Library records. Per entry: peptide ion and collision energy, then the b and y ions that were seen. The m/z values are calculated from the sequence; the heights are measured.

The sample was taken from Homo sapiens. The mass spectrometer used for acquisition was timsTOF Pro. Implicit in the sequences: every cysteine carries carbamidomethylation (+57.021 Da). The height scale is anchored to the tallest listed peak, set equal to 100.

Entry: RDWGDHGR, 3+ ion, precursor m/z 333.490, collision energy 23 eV
[232.140, 69] y2, [272.135, 61] b2, [369.199, 50] y3, [412.675, 100] b7²⁺, [458.215, 51] b3, [484.226, 52] y4,
[515.236, 42] b4, [630.263, 45] b5, [727.327, 46] y6, [824.343, 43] b7

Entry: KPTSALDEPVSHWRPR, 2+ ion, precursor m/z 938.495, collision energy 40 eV
[485.272, 61] b5, [713.383, 43] b7, [751.411, 47] y5, [937.511, 79] y7, [939.478, 100] b9, [1163.607, 38] y9

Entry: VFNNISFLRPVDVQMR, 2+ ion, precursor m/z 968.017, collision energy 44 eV
[306.159, 42] y2, [361.187, 24] b3, [475.230, 17] b4, [533.286, 100] y4, [648.313, 21] y5, [675.346, 29] b6,
[822.414, 17] b7, [844.435, 35] y7, [1091.600, 44] b9, [1402.748, 35] b12

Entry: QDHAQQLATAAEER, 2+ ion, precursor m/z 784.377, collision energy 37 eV
[304.162, 25] y2, [381.152, 16] b3, [433.204, 19] y3, [452.189, 37] b4, [504.241, 55] y4, [575.278, 35] y5,
[580.247, 57] b5, [676.326, 38] y6, [708.306, 25] b6, [747.363, 100] y7, [821.390, 51] b7, [860.447, 38] y8,
[892.427, 48] b8, [988.506, 52] y9, [993.475, 13] b9, [1064.512, 34] b10, [1116.564, 30] y10, [1135.549, 30] b11,
[1187.601, 13] y11

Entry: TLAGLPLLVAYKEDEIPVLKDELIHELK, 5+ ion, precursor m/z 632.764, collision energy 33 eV
[215.139, 47] b2, [286.176, 59] b3, [343.198, 75] b4, [389.239, 36] y3, [441.258, 38] y7²⁺, [456.282, 33] b5,
[526.298, 50] y4, [553.334, 10] b6, [562.819, 43] y9²⁺, [619.361, 43] y10²⁺, [639.382, 100] y5, [666.419, 39] b7,
[668.895, 39] y11²⁺, [717.422, 74] y12²⁺, [752.466, 32] y6, [779.503, 24] b8, [807.443, 8] b15²⁺, [863.985, 31] b16²⁺,
[881.509, 30] y7, [895.999, 41] y15²⁺, [960.520, 51] y16²⁺, [996.536, 52] y8, [1024.567, 38] y17²⁺, [1106.099, 29] y18²⁺,
[1112.671, 10] b11, [1124.631, 41] y9, [1141.618, 83] y19²⁺, [1191.152, 19] y20²⁺, [1237.715, 50] y10, [1247.694, 51] y21²⁺,
[1261.212, 27] b23²⁺, [1433.836, 37] y12

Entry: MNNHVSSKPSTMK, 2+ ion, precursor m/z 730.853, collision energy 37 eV
[278.153, 83] y2, [379.201, 86] y3, [466.233, 33] y4, [497.193, 54] b4, [563.286, 68] y5, [596.261, 100] b5,
[683.293, 96] b6, [778.413, 11] y7, [865.445, 27] y8, [898.420, 38] b8, [964.513, 37] y9, [1101.572, 11] y10,
[1215.615, 46] y11

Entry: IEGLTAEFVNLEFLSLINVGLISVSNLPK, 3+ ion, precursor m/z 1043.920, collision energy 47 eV
[300.155, 100] b3, [558.325, 72] y5, [714.367, 38] b7, [744.425, 66] y7, [861.435, 18] b8, [960.504, 57] b9,
[970.593, 47] y9, [1028.606, 50] y19²⁺, [1074.547, 57] b10

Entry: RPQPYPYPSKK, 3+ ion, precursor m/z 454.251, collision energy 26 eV
[191.614, 100] b3²⁺, [254.161, 14] b2, [362.240, 77] y3, [382.220, 61] b3, [459.293, 49] y4, [607.819, 33] b10²⁺,
[622.356, 30] y5, [642.336, 46] b5, [719.409, 26] y6

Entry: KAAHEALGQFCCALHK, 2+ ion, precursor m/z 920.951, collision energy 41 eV
[284.172, 100] y2, [397.256, 95] y3, [408.235, 53] b4, [537.278, 78] b5, [608.315, 41] b6, [721.399, 72] b7,
[778.421, 38] b8, [788.354, 94] y6, [906.479, 92] b9, [1120.503, 16] y9, [1213.578, 20] b11, [1233.587, 34] y10,
[1304.624, 16] y11

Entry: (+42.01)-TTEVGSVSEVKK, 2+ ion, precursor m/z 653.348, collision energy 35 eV
[245.113, 38] b2, [275.208, 54] y2, [374.156, 83] b3, [374.276, 14] y3, [473.224, 47] b4, [503.319, 20] y4,
[590.351, 33] y5, [689.419, 33] y6, [716.346, 24] b7, [776.451, 48] y7, [803.378, 7] b8, [833.473, 100] y8,
[932.541, 38] y9, [1061.584, 7] y10

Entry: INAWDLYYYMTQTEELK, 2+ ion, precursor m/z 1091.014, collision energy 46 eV
[228.134, 100] b2, [260.197, 51] y2, [299.171, 25] b3, [389.239, 64] y3, [485.251, 42] b4, [518.282, 39] y4,
[600.278, 67] b5, [619.330, 33] y5, [713.362, 40] b6, [747.388, 28] y6, [848.436, 33] y7, [876.425, 19] b7,
[979.477, 25] y8, [1039.488, 8] b8, [1142.540, 67] y9, [1202.552, 37] b9, [1305.603, 55] y10, [1468.667, 17] y11

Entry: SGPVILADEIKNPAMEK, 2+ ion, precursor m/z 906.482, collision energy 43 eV
[242.114, 76] b3, [276.155, 12] y2, [341.182, 81] b4, [407.196, 48] y3, [454.266, 100] b5, [478.233, 48] y4,
[567.350, 66] b6, [575.286, 58] y5, [638.387, 38] b7, [689.329, 65] y6, [753.414, 41] b8, [817.424, 55] y7,
[882.457, 38] b9, [930.508, 32] y8, [995.541, 72] b10, [1059.550, 23] y9, [1174.577, 11] y10, [1237.679, 16] b12,
[1245.614, 48] y11, [1358.698, 50] y12, [1405.769, 45] b14

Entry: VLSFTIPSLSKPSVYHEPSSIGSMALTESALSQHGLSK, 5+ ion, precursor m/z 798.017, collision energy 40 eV
[213.160, 88] b2, [335.188, 95] y6²⁺, [404.250, 74] y4, [578.801, 100] y11²⁺, [756.400, 12] y7, [869.484, 71] y8,
[1027.553, 61] y10, [1035.549, 57] b19²⁺, [1051.033, 49] y21²⁺, [1156.596, 12] y11, [1257.643, 29] y12

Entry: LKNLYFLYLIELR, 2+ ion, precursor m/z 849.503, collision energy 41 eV
[242.186, 95] b2, [356.229, 80] b3, [469.313, 100] b4, [530.330, 71] y4, [632.377, 97] b5, [643.414, 80] y5,
[806.477, 72] y6, [892.529, 84] b7, [919.561, 36] y7, [1066.630, 18] y8, [1342.777, 38] y10, [1456.820, 36] y11